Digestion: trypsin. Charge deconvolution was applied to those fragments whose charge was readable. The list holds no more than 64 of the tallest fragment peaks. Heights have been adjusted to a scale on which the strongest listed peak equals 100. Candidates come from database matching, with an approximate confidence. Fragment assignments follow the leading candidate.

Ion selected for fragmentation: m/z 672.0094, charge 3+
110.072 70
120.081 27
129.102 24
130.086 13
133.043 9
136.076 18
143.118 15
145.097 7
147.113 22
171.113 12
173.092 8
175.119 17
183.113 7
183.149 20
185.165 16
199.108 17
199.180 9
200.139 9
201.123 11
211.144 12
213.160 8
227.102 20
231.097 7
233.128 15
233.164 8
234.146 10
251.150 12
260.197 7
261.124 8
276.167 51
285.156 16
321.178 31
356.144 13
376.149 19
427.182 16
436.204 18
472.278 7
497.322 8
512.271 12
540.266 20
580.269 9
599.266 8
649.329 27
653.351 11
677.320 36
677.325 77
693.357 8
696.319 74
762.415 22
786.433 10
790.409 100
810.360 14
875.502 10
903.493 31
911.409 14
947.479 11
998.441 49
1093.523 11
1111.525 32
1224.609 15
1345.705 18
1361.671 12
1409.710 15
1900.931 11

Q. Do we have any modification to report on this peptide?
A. No, none to report.

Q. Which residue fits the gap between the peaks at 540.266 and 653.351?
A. The gap equals 113.085 and corresponds to leucine or isoleucine (L/I), which has a residue mass of 113.084.

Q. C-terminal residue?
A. Lysine (K).

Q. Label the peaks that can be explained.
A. y1 +K = 147.113, y2 +S = 234.146, y3 +S = 321.178, y4 +D = 436.204, y5 +Y = 599.266, y6 +P = 696.319, y7 +N = 810.360, y8 +T = 911.409, y9 +S = 998.441, y10 +I = 1111.525, y11 +L = 1224.609, y12 +H = 1361.671, y17 = 1900.931, b2 +LP = 211.144, b5 +EEA = 540.266, b6 +L = 653.351, b7 +H = 790.409, b8 +L = 903.493, y1-18 = 129.102, y1-17 = 130.086, y10-18 = 1093.523, a2 = 183.149, a5 = 512.271, a7 = 762.415, a8 = 875.502, int(IS-18) = 183.113, int(PE-28) = 199.108, int(IS) = 201.123, int(PE) = 227.102, int(PY-28) = 233.128, int(LH) = 251.150, int(PY) = 261.124, int(PEE) = 356.144, int(PYD) = 376.149, int(PEEA) = 427.182, int(PEEALH) = 677.325, immonium H = 110.072, immonium Y = 136.076

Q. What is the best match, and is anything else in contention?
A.
1. LPEEALHLISTNPYDSSK	near certain

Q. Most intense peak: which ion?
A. At m/z 790.409 the ion is b7, which denotes the first 7 residues (LPEEALH), charge 1+.

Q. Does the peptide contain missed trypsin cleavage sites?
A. It has none.